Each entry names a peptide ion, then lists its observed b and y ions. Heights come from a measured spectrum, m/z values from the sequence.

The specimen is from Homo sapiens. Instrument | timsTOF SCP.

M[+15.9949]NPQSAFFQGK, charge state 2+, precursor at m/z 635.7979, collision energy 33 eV
262.086 987 b2
332.193 646 y3
479.261 846 y4
487.197 540 b4
626.330 999 y5
697.367 517 y6
784.399 835 y7
1009.510 564 y9
1123.553 259 y10

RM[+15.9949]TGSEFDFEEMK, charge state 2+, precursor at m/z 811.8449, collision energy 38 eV
278.153 999 y2
304.144 754 b2
407.196 737 y3
536.238 804 y4
549.245 889 b5
683.307 948 y5
940.383 940 b8

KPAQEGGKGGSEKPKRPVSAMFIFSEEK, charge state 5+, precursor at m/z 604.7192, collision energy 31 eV
276.155 577 y2
376.695 999 y6^2+
425.251 186 b4
492.230 980 y4
554.293 666 b5
627.826 608 b13^2+
639.298 435 y5
752.383 506 y6
796.431 615 b8
899.451 634 y7
1055.554 986 y18^2+
1134.599 314 b22^2+

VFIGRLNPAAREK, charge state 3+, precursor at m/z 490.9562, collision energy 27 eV
432.257 45 y3
503.294 94 y4
556.320 566 y10^2+
574.331 361 y5
612.862 999 y11^2+
671.383 232 y6
686.396 518 y12^2+
785.426 268 y7
800.478 205 b7
898.510 277 y8